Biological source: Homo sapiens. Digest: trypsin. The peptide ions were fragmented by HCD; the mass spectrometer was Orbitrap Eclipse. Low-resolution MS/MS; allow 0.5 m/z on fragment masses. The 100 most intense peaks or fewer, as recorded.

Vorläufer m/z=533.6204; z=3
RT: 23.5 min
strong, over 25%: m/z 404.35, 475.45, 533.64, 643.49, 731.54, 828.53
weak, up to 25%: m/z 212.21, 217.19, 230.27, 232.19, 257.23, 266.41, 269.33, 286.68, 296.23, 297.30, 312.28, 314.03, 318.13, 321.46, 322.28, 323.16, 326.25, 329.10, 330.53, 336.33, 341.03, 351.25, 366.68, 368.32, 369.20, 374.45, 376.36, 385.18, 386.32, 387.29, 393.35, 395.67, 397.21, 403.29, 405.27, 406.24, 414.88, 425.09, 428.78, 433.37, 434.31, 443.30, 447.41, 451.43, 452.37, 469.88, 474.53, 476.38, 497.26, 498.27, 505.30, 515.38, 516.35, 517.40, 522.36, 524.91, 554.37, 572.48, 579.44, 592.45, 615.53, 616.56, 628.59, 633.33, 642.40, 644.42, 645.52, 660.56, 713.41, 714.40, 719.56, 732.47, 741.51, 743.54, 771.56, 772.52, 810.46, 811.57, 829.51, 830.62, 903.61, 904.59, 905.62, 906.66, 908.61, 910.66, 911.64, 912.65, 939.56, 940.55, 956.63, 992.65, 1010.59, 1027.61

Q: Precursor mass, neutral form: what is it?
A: (m/z − 1.00728) × 3 = 1597.839 Da.

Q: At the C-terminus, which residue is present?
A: It is arginine (R).

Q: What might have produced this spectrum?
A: [TMTpro]-VAPAQPSEEGPGR
Estimated probability: 0.99

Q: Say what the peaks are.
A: {"312.28": "y3-NH3", "368.32": "y4-H2O", "376.36": "a1", "386.32": "y4", "387.29": "y4+i", "404.35": "b1", "405.27": "b1+i", "414.88": "y8^2", "447.41": "a2", "475.45": "b2", "476.38": "b2+i", "515.38": "y5", "516.35": "y5+i", "615.53": "a4", "643.49": "b4", "731.54": "y7", "732.47": "y7+i", "771.56": "b5", "772.52": "b5+i", "810.46": "y8-H2O", "828.53": "y8", "829.51": "y8+i", "939.56": "y9-NH3", "940.55": "y9-NH3+i"}

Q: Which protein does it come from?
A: Eukaryotic translation initiation factor 4B (EIF4B, P23588), residues 512 to 524.

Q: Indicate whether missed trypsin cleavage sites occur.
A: Count: 0.